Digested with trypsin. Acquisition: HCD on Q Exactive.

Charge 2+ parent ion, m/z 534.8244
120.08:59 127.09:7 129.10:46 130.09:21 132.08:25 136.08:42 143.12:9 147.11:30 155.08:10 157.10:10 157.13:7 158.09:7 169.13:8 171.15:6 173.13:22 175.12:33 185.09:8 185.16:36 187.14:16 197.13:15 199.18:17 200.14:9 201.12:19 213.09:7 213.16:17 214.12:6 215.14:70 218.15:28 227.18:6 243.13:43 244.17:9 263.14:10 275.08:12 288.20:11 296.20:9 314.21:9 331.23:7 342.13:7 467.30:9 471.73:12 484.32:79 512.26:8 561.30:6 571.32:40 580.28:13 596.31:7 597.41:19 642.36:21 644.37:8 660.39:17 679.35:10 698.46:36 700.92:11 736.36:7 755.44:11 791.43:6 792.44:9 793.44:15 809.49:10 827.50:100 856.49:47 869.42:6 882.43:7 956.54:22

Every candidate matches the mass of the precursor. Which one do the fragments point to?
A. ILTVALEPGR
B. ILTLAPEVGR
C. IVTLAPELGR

C

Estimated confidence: confident, 99%
Identified fragments: 158.09 (y1-NH3) | 175.12 (y1) | 185.16 (a2) | 213.16 (b2) | 296.20 (b3-H2O) | 314.21 (b3) | 571.32 (y5) | 642.36 (y6) | 755.44 (y7) | 856.49 (y8)